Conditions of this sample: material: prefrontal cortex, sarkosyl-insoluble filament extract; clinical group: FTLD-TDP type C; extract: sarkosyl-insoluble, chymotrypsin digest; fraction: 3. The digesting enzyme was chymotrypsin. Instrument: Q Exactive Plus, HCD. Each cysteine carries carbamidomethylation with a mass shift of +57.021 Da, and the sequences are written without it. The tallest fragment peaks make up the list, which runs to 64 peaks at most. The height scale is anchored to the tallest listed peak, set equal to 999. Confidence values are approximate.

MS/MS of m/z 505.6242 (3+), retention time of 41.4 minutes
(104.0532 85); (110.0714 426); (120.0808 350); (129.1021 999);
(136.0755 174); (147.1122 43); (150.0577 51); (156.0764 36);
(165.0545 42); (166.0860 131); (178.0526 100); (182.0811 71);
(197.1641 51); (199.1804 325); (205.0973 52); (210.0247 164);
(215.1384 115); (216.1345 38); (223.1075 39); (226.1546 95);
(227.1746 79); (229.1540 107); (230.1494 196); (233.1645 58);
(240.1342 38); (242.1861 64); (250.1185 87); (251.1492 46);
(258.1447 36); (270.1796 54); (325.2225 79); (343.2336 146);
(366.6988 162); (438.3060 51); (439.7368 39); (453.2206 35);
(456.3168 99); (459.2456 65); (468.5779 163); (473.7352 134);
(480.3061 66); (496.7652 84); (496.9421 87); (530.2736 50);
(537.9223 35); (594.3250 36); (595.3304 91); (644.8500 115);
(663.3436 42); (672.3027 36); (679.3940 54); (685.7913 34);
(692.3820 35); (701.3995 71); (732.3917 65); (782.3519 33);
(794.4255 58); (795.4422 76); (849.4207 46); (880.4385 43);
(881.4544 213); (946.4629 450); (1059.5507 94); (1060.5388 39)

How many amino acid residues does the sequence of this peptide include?
Its length is 13 residues.

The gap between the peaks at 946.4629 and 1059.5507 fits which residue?
Spacing 113.0878 -> leucine or isoleucine (L/I), residue mass 113.0841.

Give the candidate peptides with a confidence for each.
ILTKLPGEMEKQK 99%

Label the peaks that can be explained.
y1 147.1122, y5 663.3436, y7 849.4207, y8 946.4629, y8^2 473.7352, y9 1059.5507, y9^2 530.2736, y10^2 594.3250, y11^2 644.8500, y12^2 701.3995, b2 227.1746, b4 456.3168, y1-H2O 129.1021, y2-NH3 258.1447, y12-H2O^2 692.3820, b4-H2O 438.3060, a2 199.1804, internal LTK-H2O 325.2225, internal LTK 343.2336, internal PGEMEK 672.3027, M immonium 104.0532

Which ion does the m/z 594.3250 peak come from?
m/z 594.3250 corresponds to y10^2, i.e. the last 10 residues (KLPGEMEKQK), charge 2+.

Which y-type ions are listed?
y1, y5, y7, y8, y9, y10, y11 and y12.

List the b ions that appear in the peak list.
b2 and b4.

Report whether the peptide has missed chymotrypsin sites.
1; cleavage was missed after L2.